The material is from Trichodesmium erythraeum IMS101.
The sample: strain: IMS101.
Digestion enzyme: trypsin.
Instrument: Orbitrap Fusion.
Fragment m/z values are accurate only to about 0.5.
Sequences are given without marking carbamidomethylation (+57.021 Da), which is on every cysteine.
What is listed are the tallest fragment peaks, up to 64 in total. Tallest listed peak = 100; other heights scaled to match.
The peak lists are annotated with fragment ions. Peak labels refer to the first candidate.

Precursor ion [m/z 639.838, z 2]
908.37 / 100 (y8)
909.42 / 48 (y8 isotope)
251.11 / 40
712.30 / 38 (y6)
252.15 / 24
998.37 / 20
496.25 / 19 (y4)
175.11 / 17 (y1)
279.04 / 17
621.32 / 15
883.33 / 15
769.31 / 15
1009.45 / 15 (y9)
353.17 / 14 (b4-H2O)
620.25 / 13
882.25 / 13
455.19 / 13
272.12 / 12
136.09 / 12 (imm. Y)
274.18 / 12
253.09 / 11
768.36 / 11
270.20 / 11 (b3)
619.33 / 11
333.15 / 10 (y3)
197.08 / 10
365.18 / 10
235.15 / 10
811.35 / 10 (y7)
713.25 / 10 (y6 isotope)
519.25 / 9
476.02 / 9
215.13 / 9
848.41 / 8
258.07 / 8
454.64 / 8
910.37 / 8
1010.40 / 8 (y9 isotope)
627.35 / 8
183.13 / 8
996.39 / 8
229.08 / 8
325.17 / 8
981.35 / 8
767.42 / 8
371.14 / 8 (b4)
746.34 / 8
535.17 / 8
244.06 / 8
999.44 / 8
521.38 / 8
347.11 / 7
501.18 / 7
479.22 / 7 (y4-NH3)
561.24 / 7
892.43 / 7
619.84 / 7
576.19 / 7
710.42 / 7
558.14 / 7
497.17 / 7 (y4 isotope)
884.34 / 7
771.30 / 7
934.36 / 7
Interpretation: VGLTPVSEYGTR, confident, 99%
Formula: C56H91N15O19
Backbone bonds with an ion: 7 of 11
Taxon: Trichodesmium erythraeum
Precursor neutral mass: 1277.661 Da
Order not shown by the fragments: V1-L3, S7-E8, G10-T11